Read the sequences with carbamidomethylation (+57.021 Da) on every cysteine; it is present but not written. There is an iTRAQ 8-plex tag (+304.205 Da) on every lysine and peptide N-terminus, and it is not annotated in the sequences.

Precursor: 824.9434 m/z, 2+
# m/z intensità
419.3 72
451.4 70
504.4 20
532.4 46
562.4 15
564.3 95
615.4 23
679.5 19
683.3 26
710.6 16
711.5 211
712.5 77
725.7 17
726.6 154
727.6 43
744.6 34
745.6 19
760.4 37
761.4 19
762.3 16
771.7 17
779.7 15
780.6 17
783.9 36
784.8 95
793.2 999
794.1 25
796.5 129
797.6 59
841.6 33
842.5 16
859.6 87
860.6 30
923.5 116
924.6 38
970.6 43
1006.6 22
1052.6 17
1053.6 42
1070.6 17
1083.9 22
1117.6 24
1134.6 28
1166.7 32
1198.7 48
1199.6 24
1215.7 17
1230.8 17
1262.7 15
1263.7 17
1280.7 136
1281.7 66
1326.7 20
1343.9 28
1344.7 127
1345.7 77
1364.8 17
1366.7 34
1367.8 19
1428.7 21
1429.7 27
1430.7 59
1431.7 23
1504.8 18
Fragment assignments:
419.3 → b1+
451.4 → y1+
504.4 → a2+
532.4 → b2+
679.5 → b3+
726.6 → y3+
727.6 → y3+ isotope
841.6 → y4+
842.5 → y4+ isotope
923.5 → b5+
924.6 → b5+ isotope
970.6 → y5+
1052.6 → b6-H2O+
1053.6 → b6-NH3+
1070.6 → b6+
1117.6 → y6+
1198.7 → b7+
1199.6 → b7+ isotope
Peptide: NLM[Oxidation]EDFQK
Probability: 0.99
PTMs: oxidation on M3
Molecular formula: C58[13C]14H117N17[15N]2O22S
Intensity explained: 22%
Protein match: Vacuolar protein sorting-associated protein 45 (Vps45, O08700)

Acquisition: Taxonomy: Rattus rattus. Conditions of this sample: material: INS-1E insulinoma cells; strain: INS-1E. Proteolysis: trypsin. Spectra were acquired by CID fragmentation; the instrument was LTQ Orbitrap Velos. The fragment scans are low resolution (about ±0.5 m/z).